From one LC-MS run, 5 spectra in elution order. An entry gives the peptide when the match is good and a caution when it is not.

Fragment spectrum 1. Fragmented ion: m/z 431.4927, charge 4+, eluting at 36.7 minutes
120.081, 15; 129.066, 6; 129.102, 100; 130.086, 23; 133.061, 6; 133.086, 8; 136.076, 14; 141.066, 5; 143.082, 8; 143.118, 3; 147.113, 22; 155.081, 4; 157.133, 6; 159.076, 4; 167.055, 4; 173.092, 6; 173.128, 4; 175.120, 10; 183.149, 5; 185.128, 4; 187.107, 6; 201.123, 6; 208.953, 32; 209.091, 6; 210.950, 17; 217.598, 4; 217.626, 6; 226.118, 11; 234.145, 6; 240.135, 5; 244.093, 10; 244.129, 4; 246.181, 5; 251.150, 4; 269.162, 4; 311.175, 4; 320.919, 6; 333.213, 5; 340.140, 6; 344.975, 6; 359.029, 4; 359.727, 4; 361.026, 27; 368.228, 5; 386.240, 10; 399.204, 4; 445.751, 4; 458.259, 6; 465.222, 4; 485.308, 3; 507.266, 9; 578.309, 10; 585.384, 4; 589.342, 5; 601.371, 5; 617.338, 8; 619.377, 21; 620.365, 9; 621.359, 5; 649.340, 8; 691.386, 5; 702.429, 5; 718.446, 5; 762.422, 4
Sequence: LALHGGAAAAGDVGTKVSK
Est. probability: 99%
Formula: C74H127N23O24
Calculated monoisotopic mass: 1721.9424 Da
Error: -0.4 ppm
Fragment assignments:
mz,ion
129.102,y(1)-H2O
130.086,y(1)-NH3
147.113,y(1)
619.377,y(6)
157.133,a(2)
234.145,y(2)
601.371,y(6)-H2O
691.386,b(8)
333.213,y(3)
718.446,y(7)
762.422,b(9)
359.727,y(7)++
445.751,b(11)++
185.128,b(2)

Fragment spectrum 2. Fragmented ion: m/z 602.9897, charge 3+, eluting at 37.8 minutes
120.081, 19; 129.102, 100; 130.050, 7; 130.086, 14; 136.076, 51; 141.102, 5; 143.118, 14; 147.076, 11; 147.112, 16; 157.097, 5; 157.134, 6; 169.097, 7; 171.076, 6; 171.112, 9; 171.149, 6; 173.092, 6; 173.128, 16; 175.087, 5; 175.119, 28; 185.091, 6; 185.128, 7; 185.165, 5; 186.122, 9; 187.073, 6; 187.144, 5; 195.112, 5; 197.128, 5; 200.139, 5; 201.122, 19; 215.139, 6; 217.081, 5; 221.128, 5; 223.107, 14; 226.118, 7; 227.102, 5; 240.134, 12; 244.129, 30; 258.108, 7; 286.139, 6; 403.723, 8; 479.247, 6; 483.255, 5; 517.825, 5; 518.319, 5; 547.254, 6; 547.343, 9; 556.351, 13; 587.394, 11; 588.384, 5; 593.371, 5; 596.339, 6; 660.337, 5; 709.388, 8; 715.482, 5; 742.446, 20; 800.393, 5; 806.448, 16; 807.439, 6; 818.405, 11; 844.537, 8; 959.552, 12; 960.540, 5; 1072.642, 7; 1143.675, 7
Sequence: ISYNGEALDEKSVLLR
Est. probability: 99%
Formula: C79H131N21O27
Calculated monoisotopic mass: 1805.9523 Da
Error: -2.8 ppm
Fragment assignments:
mz,ion
136.076,imm(Y)
175.119,y(1)
201.122,b(2)
173.128,a(2)
959.552,y(8)
587.394,y(5)
844.537,y(7)
1072.642,y(9)
258.108,internal GEA
1143.675,y(10)
715.482,y(6)

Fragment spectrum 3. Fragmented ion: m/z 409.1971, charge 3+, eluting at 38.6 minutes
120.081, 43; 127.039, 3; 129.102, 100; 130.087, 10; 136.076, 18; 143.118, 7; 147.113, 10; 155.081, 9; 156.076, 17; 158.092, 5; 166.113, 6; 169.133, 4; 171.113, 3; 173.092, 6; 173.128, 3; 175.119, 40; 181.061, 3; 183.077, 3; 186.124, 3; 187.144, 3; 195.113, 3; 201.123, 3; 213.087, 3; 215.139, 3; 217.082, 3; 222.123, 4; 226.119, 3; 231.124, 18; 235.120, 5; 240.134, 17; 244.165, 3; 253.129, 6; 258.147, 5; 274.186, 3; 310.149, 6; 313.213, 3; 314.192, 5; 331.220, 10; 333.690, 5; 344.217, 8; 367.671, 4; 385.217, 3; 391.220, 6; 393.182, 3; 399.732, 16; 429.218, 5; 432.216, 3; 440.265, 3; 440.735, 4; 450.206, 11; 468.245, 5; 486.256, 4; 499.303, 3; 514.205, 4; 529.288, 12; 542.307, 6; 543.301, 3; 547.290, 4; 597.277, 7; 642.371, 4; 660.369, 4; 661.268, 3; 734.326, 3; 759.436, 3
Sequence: EAVKHFGM[Oxidation]GPH
Est. probability: 65%
Fragment assignments:
mz,ion
120.081,imm(F)
156.076,y(1)
450.206,b(8)-NH3++
597.277,y(6)-CH4SO
310.149,y(3)
253.129,y(2)
173.092,a(2)
514.205,y(5)
547.290,b(5)-H2O
183.077,b(2)-H2O
661.268,y(6)

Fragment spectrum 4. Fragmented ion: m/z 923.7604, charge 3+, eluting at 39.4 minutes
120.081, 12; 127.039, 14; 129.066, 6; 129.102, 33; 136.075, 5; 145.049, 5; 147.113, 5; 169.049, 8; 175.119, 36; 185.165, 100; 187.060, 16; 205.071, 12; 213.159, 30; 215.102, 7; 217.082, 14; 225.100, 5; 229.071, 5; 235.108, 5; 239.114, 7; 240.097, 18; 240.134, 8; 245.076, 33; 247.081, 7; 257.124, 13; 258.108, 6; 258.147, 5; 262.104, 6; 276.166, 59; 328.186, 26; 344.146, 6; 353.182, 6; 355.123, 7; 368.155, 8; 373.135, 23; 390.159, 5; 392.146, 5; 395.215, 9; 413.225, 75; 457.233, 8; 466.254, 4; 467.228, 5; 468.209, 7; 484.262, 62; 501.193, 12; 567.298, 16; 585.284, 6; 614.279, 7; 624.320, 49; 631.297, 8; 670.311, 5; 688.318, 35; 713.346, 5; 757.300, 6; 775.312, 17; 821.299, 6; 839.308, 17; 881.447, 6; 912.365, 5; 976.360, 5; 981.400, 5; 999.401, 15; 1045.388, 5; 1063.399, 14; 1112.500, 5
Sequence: LVDEQQIDFEKTFISHC[+47.9847]GM[+15.9949]AHTR
Est. probability: 40%
Fragment assignments:
mz,ion
185.165,a(2)
413.225,y(3)
484.262,y(4)
276.166,y(2)
624.320,y(6)-CH4SO
175.119,y(1)
688.318,y(6)
245.076,internal DE
213.159,b(2)
328.186,b(3)
373.135,internal DEQ
240.097,internal EQ-H2O
775.312,y(7)-CH4SO
839.308,y(7)
567.298,y(5)-CH4SO
999.401,y(9)-CH4SO
217.082,internal DE-CO
1063.399,y(9)
257.124,internal QQ
501.193,internal DEQQ
120.081,imm(F)
395.215,y(3)-H2O
631.297,y(5)
240.134,internal EK-H2O
457.233,b(4)
215.102,internal VD
239.114,internal HT
355.123,internal DEQ-H2O
585.284,b(5)
344.146,internal VDE
258.108,internal EQ
821.299,y(7)-H2O
225.100,internal SH
392.146,internal DFE
670.311,y(6)-H2O
713.346,b(6)
1045.388,y(9)-H2O
258.147,internal EK
466.254,y(4)-H2O

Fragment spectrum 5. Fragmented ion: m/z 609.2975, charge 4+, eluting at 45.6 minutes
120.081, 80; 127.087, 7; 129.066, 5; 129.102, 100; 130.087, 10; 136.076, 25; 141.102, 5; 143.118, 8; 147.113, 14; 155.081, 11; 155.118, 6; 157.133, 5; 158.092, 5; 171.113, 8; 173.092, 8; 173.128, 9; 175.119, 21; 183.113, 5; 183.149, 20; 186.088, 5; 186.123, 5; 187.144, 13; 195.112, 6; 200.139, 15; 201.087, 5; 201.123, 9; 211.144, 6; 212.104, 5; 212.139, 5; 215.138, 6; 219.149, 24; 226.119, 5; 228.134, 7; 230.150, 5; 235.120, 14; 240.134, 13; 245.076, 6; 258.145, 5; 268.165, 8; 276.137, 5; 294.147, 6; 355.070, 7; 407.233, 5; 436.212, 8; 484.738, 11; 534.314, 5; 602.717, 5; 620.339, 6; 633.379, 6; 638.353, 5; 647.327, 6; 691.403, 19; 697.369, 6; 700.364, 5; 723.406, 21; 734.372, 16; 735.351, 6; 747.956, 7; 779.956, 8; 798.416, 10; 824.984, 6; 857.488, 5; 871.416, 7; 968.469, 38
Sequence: KFSLSGANAEEDEEKTYLM[Oxidation]VR as its M+1 isotope
Est. probability: 85%
Formula: C104H165N27O38S
Calculated monoisotopic mass: 2432.1530 Da
Fragment assignments:
mz,ion
120.081,imm(F)
136.076,imm(Y)
175.119,y(1)
240.134,internal LSG-H2O
798.416,y(6)
697.369,y(5)
620.339,b(6)
158.092,y(1)-NH3
258.145,internal LSG

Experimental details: Protease for the digest: trypsin. Fragmentation by HCD; spectra measured on Q Exactive.